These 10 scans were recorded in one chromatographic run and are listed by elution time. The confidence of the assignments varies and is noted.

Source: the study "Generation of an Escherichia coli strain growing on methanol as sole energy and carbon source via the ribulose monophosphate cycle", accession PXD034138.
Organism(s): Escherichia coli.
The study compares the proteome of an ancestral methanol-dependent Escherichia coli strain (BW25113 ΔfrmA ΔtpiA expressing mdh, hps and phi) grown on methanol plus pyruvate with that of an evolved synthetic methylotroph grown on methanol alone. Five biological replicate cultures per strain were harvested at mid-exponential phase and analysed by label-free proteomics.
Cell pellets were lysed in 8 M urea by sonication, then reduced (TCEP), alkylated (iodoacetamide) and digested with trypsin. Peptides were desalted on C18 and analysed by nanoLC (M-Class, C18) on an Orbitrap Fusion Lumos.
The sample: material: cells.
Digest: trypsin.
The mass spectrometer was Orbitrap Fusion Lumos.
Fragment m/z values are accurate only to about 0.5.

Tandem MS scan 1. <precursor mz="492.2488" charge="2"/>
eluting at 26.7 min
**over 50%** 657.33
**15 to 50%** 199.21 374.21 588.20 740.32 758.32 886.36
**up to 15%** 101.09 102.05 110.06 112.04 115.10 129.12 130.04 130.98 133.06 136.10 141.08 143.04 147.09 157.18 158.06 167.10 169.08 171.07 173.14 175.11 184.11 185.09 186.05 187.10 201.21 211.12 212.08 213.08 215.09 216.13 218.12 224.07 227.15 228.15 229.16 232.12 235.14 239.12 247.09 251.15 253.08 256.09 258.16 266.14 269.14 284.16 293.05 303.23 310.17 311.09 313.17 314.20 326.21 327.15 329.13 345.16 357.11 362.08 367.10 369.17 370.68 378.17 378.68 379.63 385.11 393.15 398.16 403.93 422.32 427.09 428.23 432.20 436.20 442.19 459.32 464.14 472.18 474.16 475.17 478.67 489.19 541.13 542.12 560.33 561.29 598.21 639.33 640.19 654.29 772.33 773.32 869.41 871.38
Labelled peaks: 175.11 y1; 232.12 y2; 345.16 y3; 459.32 y4; 560.33 y5; 657.33 y6; 772.33 y7; 886.36 y8; 212.08 b2; 327.15 b3; 157.18 y1-H2O; 215.09 y2-NH3; 442.19 y4-NH3; 869.41 y8-NH3; 310.17 b3-NH3; 184.11 a2; 561.29 y5 M+1; 773.32 y7 M+1
Match: PNDPTNLGR - 0.99
Mods: none; Chemical formula: C40H66N14O15; Theoretical neutral mass: 982.4832 Da; Precursor error: -0.2 ppm

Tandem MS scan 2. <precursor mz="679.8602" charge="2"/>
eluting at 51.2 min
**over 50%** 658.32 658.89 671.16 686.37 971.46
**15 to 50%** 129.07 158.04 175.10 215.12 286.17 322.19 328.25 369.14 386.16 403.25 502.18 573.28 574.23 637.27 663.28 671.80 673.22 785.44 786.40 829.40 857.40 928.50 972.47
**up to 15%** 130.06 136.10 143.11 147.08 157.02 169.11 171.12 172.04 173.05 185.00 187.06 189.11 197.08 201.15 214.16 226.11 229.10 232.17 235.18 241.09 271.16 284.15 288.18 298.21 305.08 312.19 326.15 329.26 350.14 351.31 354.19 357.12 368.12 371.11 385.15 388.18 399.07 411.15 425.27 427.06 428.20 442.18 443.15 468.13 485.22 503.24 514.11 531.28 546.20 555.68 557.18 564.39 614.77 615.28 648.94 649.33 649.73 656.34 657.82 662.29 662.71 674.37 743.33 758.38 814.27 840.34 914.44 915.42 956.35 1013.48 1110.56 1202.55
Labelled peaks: 175.10 y1; 403.25 y4; 502.18 y5; 573.28 y6; 686.37 y7; 785.44 y8; 914.44 y9; 971.46 y10; 614.77 y12 2+; 388.18 b3; 574.23 b5; 673.22 b6; 857.40 b8; 956.35 b9; 1013.48 b10; 157.02 y1-H2O; 158.04 y1-NH3; 215.12 y2-NH3; 385.15 y4-H2O; 386.16 y4-NH3; 485.22 y5-NH3; 371.11 b3-NH3; 428.20 b4-NH3; 557.18 b5-NH3; 656.34 b6-NH3; 840.34 b8-NH3; 546.20 a5; 758.38 a7; 829.40 a8; 928.50 a9; 214.16 y2-H2O or b2-H2O; 232.17 y2 or b2; 328.25 y3-H2O or b6-H2O 2+; 564.39 y11 2+ or b11 2+; 1110.56 b11-NH3 or y11-NH3; 671.16 parent-H2O 2+; 671.80 parent-NH3 2+; 503.24 y5 M+1; 674.37 b6 M+1; 915.42 y9 M+1; 972.47 y10 M+1
Match: [+43.0058]-STRGEVLAVGNGR - 0.80

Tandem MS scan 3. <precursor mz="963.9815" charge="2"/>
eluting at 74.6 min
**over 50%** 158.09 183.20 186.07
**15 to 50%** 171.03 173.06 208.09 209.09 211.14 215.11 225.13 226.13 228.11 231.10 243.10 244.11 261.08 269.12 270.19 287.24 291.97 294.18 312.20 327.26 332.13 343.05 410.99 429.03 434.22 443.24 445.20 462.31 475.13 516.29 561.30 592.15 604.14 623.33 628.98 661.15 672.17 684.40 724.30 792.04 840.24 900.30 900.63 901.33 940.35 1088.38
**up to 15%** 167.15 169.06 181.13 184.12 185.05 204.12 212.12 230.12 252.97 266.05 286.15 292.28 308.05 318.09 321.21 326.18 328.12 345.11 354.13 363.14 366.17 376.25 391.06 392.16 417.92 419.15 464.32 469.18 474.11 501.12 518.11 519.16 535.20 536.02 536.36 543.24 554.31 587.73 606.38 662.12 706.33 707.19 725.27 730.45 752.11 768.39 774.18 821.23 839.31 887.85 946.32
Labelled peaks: 261.08 y2; 332.13 y3; 623.33 y6; 724.30 y7; 839.31 y8; 940.35 y9; 186.07 b2; 287.24 b3; 243.10 y2-H2O; 706.33 y7-H2O; 169.06 b2-NH3; 269.12 b3-H2O; 366.17 b4-H2O; 158.09 a2; 725.27 y7 M+1
Match: NATPITNKFTN[+0.9840]TSGFANK - 0.95
Mods: deamidation on N11; Chemical formula: C84H131N23O29; Theoretical neutral mass: 1925.9483 Da; Precursor error: +0.1 ppm

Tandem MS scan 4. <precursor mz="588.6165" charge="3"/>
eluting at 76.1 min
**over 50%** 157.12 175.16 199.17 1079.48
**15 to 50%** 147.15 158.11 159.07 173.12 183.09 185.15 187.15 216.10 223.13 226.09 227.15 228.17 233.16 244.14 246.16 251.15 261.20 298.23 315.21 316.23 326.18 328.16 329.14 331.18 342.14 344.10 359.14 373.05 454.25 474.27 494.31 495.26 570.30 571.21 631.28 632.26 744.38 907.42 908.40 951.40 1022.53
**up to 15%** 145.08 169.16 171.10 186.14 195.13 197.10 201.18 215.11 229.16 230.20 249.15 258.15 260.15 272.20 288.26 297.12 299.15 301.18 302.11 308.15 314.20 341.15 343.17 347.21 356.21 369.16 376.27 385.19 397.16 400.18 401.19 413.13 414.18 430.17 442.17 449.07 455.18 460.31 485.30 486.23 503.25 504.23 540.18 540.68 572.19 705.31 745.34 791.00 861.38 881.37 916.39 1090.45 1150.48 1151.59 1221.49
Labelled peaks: 175.16 y1; 331.18 y3; 494.31 y4; 631.28 y5; 316.23 y5 2+; 744.38 y6; 907.42 y7; 1022.53 y8; 1079.48 y9; 540.18 y9 2+; 1150.48 y10; 1221.49 y11; 185.15 b2; 400.18 a4; 157.12 a2 or y1-H2O; 495.26 y4 M+1; 632.26 y5 M+1; 745.34 y6 M+1; 908.40 y7 M+1; 1151.59 y10 M+1
Match: AINEDAAGN[+0.9840]YIHYGVR - 0.98
Mods: deamidation on N9; Chemical formula: C77H114N22O26; Theoretical neutral mass: 1762.8275 Da; Precursor error: +0.1 ppm

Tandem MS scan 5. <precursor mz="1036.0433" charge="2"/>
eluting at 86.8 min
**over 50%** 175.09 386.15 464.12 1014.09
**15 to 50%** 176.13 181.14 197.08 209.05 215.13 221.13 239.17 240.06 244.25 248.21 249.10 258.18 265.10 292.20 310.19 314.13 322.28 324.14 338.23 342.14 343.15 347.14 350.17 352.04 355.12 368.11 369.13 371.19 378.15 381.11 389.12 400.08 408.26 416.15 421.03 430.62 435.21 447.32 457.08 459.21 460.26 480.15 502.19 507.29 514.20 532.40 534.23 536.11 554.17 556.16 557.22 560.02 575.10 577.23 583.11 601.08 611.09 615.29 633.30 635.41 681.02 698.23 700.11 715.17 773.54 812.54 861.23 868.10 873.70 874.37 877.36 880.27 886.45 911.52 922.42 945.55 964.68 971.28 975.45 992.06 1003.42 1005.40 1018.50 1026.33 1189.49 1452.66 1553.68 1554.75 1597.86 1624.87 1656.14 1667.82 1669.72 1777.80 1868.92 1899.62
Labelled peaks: 175.09 y1; 322.28 y2; 435.21 y3; 633.30 y5; 1003.42 y8; 911.52 y16 2+; 249.10 b2; 386.15 b3; 457.08 b4; 514.20 b5; 534.23 b10 2+; 615.29 y5-H2O; 1667.82 y15-NH3; 368.11 b3-H2O; 221.13 a2
Match: FTHAGSYTTTITRPTLFR as its M+1 isotope - 0.99
Mods: none; Chemical formula: C94H144N26O27; Theoretical neutral mass: 2069.0694 Da

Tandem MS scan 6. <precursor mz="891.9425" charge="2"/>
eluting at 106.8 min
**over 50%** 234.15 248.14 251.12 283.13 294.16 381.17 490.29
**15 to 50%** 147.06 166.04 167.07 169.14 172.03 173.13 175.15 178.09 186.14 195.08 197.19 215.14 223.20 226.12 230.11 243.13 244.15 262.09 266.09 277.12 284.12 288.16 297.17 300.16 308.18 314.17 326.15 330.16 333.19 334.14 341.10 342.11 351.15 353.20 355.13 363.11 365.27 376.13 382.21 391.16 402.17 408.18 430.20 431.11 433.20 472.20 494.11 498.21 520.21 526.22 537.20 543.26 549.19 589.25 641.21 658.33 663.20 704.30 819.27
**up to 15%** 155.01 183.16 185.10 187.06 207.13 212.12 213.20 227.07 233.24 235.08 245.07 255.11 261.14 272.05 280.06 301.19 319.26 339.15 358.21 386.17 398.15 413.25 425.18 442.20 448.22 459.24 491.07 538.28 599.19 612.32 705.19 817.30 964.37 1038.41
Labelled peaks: 147.06 y1; 248.14 y2; 319.26 y3; 376.13 y4; 433.20 y5; 490.29 y6; 589.25 y7; 704.30 y8; 964.37 y10; 294.16 b2; 351.15 b3; 408.18 b4; 537.20 b5; 819.27 b8; 230.11 y2-H2O; 358.21 y4-H2O; 472.20 y6-H2O; 333.19 b3-H2O; 266.09 a2; 538.28 b5 M+1; 705.19 y8 M+1
Match: [+43.0058]-LHGGEPANFLDVGGGATK - 0.60

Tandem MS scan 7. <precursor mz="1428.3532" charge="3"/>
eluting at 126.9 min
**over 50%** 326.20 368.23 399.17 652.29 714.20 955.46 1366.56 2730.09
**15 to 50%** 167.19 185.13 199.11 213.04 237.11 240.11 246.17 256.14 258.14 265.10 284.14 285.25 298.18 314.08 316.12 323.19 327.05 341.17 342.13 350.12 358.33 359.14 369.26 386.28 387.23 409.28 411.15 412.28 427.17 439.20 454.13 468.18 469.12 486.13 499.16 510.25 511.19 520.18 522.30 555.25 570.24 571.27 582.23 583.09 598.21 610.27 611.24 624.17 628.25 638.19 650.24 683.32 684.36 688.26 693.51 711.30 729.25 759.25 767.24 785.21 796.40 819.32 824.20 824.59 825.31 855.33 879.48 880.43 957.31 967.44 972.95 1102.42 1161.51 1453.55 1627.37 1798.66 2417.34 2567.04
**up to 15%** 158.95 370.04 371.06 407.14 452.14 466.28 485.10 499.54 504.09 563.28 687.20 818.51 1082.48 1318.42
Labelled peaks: 246.17 y2; 409.28 y3; 510.25 y4; 652.29 y6; 767.24 y7; 880.43 y8; 967.44 y9; 1082.48 y10; 1366.56 y37 3+; 285.25 b3; 386.28 b4; 598.21 b6; 711.30 b7; 824.59 b8; 955.46 b9; 1453.55 b14; 957.31 b18 2+; 563.28 y5-H2O; 368.23 b4-H2O; 466.28 b5-NH3; 570.24 a6; 796.40 a8; 683.32 y12 2+ or a7; 158.95 imm(W); 369.26 b4-H2O M+1
Match: KGVTPDIIMPTGNEETETGEKFEDNALPWDSIDAATYVK as its M+1 isotope - 0.90
Mods: none; Chemical formula: C188H289N45O67S; Theoretical neutral mass: 4281.0311 Da

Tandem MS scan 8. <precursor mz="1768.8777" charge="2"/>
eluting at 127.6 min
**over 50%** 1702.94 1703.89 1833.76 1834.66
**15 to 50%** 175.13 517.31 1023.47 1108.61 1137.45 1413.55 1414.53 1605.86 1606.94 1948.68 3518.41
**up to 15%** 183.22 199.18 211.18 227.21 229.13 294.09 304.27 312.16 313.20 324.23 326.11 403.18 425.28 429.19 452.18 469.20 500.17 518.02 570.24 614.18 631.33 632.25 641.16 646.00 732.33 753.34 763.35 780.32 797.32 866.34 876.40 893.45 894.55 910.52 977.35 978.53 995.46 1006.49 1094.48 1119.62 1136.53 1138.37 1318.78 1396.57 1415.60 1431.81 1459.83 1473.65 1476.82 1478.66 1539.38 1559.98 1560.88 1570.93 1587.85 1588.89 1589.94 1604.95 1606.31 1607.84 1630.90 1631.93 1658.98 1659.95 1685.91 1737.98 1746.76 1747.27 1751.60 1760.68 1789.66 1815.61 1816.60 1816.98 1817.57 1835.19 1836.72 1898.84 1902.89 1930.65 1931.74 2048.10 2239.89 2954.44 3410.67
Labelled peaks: 175.13 y1; 304.27 y2; 403.18 y3; 517.31 y4; 631.33 y5; 732.33 y6; 977.35 y9; 1137.45 y10; 1413.55 y12; 1833.76 y16; 1948.68 y17; 227.21 b2; 324.23 b3; 753.34 b7; 1023.47 b9; 1136.53 b10; 1459.83 b13; 1587.85 b14; 1702.94 b15; 500.17 y4-NH3; 614.18 y5-NH3; 1396.57 y12-NH3; 1815.61 y16-H2O; 1930.65 y17-H2O; 1006.49 b9-NH3; 1119.62 b10-NH3; 1570.93 b14-NH3; 1685.91 b15-NH3; 199.18 a2; 995.46 a9; 1108.61 a10; 1318.78 a12; 1431.81 a13; 1559.98 a14; 978.53 y9 M+1; 1138.37 y10 M+1; 1414.53 y12 M+1; 1588.89 b14 M+1; 1703.89 b15 M+1; 1834.66 y16 M+1
Match: LIPITSQNRIPLLQN[+0.9840]GTFDFEC[+57.0215]GSTTNNVER as its M+1 isotope - 0.90
Mods: deamidation on N15 and carbamidomethylation on C22; Chemical formula: C152H243N43O52S; Theoretical neutral mass: 3534.7413 Da

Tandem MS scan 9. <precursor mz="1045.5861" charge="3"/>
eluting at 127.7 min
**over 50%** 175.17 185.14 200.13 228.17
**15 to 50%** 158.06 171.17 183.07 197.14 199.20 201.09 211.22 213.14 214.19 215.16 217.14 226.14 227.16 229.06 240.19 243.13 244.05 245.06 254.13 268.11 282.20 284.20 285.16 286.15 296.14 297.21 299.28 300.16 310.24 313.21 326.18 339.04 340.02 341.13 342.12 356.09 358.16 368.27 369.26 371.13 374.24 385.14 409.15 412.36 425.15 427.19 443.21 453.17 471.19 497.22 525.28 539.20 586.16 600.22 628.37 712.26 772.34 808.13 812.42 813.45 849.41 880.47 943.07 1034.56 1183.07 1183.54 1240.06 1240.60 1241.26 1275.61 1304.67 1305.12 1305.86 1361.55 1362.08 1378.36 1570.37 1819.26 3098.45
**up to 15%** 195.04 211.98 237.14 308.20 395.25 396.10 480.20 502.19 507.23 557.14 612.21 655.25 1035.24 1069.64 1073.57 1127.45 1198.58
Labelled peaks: 175.17 y1; 374.24 y3; 1069.64 y9; 1198.58 y10; 1183.07 y20 2+; 1240.60 y21 2+; 1305.12 y22 2+; 1361.55 y23 2+; 213.14 b2; 284.20 b3; 412.36 b4; 525.28 b5; 385.14 b7 2+; 655.25 b12 2+; 158.06 y1-NH3; 286.15 y2-NH3; 356.09 y3-H2O; 395.25 b4-NH3; 507.23 b5-H2O; 185.14 a2; 600.22 y5 or y10 2+; 812.42 y7 or b21 3+
Match: LVAKLEDAQVQLENNRLEQELVLLAQR as its M+2 isotope - 0.95
Mods: none; Chemical formula: C136H234N40O44; Theoretical neutral mass: 3131.7303 Da

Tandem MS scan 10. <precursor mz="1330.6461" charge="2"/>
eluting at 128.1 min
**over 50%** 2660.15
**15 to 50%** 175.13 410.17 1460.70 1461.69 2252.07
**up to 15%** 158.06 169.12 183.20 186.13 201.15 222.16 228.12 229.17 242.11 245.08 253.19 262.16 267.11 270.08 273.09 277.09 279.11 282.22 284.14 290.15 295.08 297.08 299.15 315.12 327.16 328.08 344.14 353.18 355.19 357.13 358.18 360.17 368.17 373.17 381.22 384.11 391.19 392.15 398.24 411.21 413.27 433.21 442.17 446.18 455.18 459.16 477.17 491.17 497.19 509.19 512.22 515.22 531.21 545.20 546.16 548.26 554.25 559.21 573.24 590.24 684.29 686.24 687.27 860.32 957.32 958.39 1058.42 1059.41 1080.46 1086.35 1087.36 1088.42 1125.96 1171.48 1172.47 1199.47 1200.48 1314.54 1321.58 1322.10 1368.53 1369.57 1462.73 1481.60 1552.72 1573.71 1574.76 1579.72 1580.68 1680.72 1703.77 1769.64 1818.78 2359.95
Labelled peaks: 175.13 y1; 290.15 y2; 590.24 y5; 1080.46 y9; 1460.70 y13; 1573.71 y14; 1125.96 y19 2+; 295.08 b2; 410.17 b3; 573.24 b4; 686.24 b5; 957.32 b7; 1086.35 b8; 1199.47 b9; 1579.72 b13; 158.06 y1-NH3; 273.09 y2-NH3; 360.17 y3-NH3; 459.16 y4-NH3; 277.09 b2-H2O; 392.15 b3-H2O; 267.11 a2; 545.20 a4; 1058.42 a8; 1171.48 a9; 1580.68 b13 M+1
Match: MYDYLRDELPALVQSQFNVSDR as its M+1 isotope - 0.98
Mods: none; Chemical formula: C117H179N31O38S; Theoretical neutral mass: 2658.2748 Da